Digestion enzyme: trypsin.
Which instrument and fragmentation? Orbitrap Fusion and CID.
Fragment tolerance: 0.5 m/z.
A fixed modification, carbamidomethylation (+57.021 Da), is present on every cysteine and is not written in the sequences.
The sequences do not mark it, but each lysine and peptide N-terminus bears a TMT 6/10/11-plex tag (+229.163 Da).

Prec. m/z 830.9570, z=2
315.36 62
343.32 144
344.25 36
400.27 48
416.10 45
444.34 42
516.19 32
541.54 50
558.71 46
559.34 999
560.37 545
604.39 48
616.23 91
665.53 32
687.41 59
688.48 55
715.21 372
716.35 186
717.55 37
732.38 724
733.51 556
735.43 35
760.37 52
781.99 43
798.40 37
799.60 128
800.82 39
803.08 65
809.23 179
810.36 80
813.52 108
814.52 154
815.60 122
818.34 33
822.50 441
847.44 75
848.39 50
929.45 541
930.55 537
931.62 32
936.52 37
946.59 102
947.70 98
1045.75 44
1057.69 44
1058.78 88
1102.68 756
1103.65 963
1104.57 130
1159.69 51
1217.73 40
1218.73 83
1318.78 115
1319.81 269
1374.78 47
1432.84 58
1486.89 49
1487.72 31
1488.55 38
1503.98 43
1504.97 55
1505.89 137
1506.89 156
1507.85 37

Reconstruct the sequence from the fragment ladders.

Precursor m/z = 830.9570, charge = 2+, neutral mass = 1659.899 Da.

y ladder as read from the C-terminus, with water plus a proton (19.018) as the base:
y(n) 604.39: +585.37 = a stretch that the mass alone does not identify
y(n) 732.38: +127.99 = Q
y(n) 847.44: +115.06 = D
y(n) 946.59: +99.15 = V
y(n) 1045.75: +99.16 = V
y(n) 1102.68: +56.93 = G
y(n) 1318.78: +216.10 = maybe D + T, or E + S; order not shown
Delta (MH+ - last y): 342.13 = L/I with the terminal +229.16

b ions, from the N-terminus, starting at a proton (1.007):
b1 343.32: +342.31 = L/I with the terminal +229.16
b2 444.34: +101.02 = T
b3 559.34: +115.00 = D
b4 616.23: +56.89 = G
b5 715.21: +98.98 = V
b6 814.52: +99.31 = V
b7 929.45: +114.93 = D
b8 1057.69: +128.24 = Q
b(n) 1486.89: +429.20 = a stretch that the mass alone does not identify
Last b ion to whole peptide (MH+, less water): 156.01 = R

Result: LTDGVVDQ[429.20 Da]R, incomplete where a mass is shown. L stands for leucine or isoleucine, which have the same mass.

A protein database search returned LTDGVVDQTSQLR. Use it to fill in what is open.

- TSQL: calculated 429.222, observed 429.20
Its calculated mass is 1659.899 Da, and the precursor gives 1659.899.

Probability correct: 99%
Labelled peaks:
- 315.36: a1
- 343.32: b1
- 444.34: b2
- 559.34: b3
- 604.39: y5
- 616.23: b4
- 687.41: a5
- 715.21: b5
- 716.35: b5 isotope
- 732.38: y6
- 814.52: b6
- 847.44: y7
- 848.39: y7 isotope
- 929.45: b7
- 946.59: y8
- 1045.75: y9
- 1057.69: b8
- 1102.68: y10
- 1318.78: y12
- 1486.89: b12
- 1487.72: b12 isotope